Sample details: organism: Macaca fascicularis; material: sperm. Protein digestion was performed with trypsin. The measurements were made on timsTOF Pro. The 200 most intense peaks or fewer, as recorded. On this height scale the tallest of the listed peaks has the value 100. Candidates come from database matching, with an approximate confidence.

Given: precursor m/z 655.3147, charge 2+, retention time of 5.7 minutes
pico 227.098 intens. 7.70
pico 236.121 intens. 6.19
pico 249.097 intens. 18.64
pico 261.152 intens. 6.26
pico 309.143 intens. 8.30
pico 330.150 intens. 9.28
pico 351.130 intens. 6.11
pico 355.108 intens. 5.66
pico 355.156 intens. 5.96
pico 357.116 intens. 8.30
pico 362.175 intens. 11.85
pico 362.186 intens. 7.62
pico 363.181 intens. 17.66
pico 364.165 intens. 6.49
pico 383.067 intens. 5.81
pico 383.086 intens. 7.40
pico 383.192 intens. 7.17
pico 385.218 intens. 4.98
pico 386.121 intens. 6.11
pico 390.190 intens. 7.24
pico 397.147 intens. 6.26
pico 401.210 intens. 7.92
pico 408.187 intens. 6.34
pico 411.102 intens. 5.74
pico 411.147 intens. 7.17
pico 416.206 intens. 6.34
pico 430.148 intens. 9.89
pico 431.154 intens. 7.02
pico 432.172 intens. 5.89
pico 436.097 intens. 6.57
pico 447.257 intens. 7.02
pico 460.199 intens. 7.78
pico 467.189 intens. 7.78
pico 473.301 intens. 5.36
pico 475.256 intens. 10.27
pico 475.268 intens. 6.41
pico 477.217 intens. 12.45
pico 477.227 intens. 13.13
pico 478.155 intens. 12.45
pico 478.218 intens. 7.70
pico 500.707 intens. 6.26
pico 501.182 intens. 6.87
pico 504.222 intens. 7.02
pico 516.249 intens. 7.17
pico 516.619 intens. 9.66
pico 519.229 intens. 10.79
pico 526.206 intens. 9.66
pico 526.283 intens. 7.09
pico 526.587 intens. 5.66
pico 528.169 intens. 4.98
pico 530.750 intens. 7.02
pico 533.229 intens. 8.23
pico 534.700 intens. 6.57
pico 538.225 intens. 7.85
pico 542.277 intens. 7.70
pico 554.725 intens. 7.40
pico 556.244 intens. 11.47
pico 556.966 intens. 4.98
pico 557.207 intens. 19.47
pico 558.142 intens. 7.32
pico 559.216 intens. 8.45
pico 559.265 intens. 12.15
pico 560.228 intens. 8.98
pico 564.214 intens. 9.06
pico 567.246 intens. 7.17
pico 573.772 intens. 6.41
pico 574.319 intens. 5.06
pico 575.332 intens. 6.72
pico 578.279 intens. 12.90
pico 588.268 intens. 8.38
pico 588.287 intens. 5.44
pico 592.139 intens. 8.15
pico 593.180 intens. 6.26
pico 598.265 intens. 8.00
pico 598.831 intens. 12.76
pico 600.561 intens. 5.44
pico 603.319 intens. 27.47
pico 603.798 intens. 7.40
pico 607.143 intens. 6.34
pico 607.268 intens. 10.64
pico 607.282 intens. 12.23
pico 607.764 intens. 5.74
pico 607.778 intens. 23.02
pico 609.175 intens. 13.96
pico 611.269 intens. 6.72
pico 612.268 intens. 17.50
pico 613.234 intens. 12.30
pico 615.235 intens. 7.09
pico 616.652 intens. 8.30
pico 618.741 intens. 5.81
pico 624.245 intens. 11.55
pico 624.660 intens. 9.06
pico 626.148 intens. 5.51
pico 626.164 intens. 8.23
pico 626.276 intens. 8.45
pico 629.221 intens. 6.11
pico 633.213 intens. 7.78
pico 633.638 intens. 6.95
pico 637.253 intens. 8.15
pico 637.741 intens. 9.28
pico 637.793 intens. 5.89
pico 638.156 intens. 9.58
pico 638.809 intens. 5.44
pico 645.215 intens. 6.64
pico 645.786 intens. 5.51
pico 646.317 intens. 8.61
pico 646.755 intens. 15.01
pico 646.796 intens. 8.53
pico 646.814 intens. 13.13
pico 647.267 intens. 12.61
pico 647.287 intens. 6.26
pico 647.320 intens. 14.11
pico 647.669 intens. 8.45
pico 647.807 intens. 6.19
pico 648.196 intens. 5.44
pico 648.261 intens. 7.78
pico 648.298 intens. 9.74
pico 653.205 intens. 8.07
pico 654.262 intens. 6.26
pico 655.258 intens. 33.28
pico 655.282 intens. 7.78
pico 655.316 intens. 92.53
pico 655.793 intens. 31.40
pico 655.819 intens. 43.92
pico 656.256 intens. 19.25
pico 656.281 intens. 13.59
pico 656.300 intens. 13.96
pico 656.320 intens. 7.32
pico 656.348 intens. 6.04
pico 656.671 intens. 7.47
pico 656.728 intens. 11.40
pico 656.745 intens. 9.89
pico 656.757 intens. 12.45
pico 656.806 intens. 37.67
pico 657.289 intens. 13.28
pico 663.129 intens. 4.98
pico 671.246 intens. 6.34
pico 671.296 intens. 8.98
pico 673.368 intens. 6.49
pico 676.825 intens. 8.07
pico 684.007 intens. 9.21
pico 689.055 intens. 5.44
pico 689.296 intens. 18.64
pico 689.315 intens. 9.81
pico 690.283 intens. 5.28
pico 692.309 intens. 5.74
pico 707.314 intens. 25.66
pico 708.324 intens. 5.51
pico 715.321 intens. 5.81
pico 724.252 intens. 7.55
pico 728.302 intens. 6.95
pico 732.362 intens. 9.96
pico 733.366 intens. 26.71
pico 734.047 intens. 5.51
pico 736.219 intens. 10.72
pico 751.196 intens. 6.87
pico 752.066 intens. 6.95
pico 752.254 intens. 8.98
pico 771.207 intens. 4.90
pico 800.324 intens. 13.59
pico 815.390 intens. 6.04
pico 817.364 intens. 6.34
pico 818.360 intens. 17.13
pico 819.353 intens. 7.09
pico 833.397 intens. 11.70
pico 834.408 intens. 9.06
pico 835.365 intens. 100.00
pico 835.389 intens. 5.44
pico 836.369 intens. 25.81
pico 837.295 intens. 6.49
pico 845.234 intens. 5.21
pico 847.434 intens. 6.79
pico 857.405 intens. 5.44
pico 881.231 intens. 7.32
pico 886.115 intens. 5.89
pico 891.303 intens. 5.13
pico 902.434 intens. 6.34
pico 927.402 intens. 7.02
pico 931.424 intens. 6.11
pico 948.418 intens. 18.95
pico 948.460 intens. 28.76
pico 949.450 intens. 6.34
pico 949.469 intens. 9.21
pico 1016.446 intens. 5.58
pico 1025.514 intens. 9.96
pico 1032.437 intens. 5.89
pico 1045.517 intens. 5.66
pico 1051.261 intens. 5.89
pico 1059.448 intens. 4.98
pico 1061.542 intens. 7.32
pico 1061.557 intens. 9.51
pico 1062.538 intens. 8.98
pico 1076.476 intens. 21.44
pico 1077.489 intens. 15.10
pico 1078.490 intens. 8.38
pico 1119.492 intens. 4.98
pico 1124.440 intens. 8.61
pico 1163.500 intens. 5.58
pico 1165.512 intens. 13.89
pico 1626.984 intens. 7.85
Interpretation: [Glu->pyro-Glu]-EHLIQETSENK (75%)
Peak assignments: 249.097 -> b2, 261.152 -> y2, 362.186 -> b3, 390.190 -> y3, 432.172 -> TSEN internal, 460.199 -> y4-17, 475.268 -> b4, 477.227 -> y4, 516.249 -> b9-18(2+), 578.279 -> y5, 603.319 -> b5, 646.317 -> precursor-18(2+), 646.814 -> precursor-17(2+), 647.320 -> precursor-17(2+) M+1, 655.316 -> precursor(2+), 655.819 -> precursor(2+) M+1, 689.315 -> y6-18, 690.283 -> y6-17, 707.314 -> y6, 708.324 -> y6 M+1, 732.362 -> b6, 815.390 -> b7-18, 817.364 -> y7-18, 818.360 -> y7-17, 833.397 -> b7, 834.408 -> b7 M+1, 835.365 -> y7, 836.369 -> y7 M+1, 902.434 -> b8-18, 931.424 -> y8-17, 948.460 -> y8, 949.469 -> y8 M+1, 1061.542 -> y9, 1062.538 -> y9 M+1